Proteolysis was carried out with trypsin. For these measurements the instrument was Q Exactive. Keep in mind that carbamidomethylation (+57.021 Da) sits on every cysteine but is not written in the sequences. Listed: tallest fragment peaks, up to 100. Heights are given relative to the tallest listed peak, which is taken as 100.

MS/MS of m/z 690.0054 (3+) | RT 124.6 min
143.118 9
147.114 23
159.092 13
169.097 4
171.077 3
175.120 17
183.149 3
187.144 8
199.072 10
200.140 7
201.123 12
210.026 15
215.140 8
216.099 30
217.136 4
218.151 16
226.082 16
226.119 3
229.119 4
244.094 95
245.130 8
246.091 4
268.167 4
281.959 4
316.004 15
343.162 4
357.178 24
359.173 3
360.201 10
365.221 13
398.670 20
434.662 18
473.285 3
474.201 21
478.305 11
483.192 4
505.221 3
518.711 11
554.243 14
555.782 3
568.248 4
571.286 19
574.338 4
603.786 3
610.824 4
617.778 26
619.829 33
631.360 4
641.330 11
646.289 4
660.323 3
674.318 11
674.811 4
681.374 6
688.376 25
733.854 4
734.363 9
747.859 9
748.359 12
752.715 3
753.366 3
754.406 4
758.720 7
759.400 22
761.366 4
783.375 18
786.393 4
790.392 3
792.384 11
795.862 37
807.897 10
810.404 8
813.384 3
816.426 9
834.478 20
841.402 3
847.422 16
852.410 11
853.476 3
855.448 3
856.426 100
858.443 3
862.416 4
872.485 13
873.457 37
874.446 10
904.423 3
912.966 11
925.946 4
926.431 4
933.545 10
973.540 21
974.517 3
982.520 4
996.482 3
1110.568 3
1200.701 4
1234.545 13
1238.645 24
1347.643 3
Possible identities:
* NEIPFNDPAVVGALDIFAK + a calcium ion in place of two protons (+37.947 Da) (site open), probable, 90%
Precursor neutral mass: 2066.994 Da
Fragment annotation: y1 = 147.11 | y2-H2O = 200.14 | y2-NH3 = 201.12 | a2 = 216.10 | y2 = 218.15 | b2-H2O = 226.08 | b2 = 244.09 | PAV internal = 268.17 | b3 = 357.18 | PFN internal = 359.17 | y3 = 365.22 | y4 = 478.31 | y16³⁺ = 571.29 | y14²⁺ = 734.36 | y15²⁺ = 807.90 | y8 = 834.48 | y16-H2O²⁺ = 847.42 | y16²⁺ = 856.43 | y17²⁺ = 912.97 | y9 = 933.55 | y12 = 1200.70 | b11 = 1234.55